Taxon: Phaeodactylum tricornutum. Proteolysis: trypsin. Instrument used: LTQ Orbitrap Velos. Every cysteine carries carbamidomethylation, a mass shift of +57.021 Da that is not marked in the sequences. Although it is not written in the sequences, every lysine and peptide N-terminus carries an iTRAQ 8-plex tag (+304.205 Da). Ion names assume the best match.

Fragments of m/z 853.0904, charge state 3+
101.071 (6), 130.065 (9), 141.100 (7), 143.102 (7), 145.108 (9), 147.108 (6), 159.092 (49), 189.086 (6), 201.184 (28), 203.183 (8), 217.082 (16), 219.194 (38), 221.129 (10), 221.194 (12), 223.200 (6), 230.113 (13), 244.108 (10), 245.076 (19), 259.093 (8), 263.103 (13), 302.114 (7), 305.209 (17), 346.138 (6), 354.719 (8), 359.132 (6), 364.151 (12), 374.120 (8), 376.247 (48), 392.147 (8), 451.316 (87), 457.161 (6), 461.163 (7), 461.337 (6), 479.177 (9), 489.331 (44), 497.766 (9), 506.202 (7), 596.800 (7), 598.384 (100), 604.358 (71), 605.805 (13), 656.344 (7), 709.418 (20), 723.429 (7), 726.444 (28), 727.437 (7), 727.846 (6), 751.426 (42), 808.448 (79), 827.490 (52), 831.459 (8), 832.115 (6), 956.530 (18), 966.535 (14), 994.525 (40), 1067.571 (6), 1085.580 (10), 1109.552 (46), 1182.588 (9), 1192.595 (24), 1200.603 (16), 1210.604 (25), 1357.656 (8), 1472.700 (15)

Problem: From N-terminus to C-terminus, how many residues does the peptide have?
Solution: 16 residues.

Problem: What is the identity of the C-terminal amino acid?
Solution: Lysine (K)

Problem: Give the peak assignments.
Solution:
451.316: y1 +K
598.384: y2 +F
726.444: y3 +Q
827.490: y4 +T
956.530: y5 +E
1085.580: y6 +E
1200.603: y7 +D
376.247: b1 +A
489.331: b2 +I
604.358: b3 +D
751.426: b4 +F
808.448: b5 +G
994.525: b6 +W
1109.552: b7 +D
1210.604: b8 +T
1357.656: b9 +F
1472.700: b10 +D
709.418: y3-NH3
1067.571: y6-H2O
1182.588: y7-H2O
1192.595: b8-H2O
461.337: a2
723.429: a4
966.535: a6
189.086: internal DT-CO
217.082: internal DT
230.113: internal TQ
244.108: internal GW
245.076: internal DE
259.093: internal EE
263.103: internal DF
302.114: internal WD
346.138: internal DTF-H2O
359.132: internal GWD
364.151: internal DTF
374.120: internal DEE
479.177: internal DTFD
506.202: internal DFGW
101.071: Q immonium
159.092: W immonium
305.209: tag ion

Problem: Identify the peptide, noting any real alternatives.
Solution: AIDFGWDTFDEETQFK (99%)

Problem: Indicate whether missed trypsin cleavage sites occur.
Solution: Zero.

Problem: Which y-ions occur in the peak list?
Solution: y1, y2, y3, y4, y5, y6 and y7.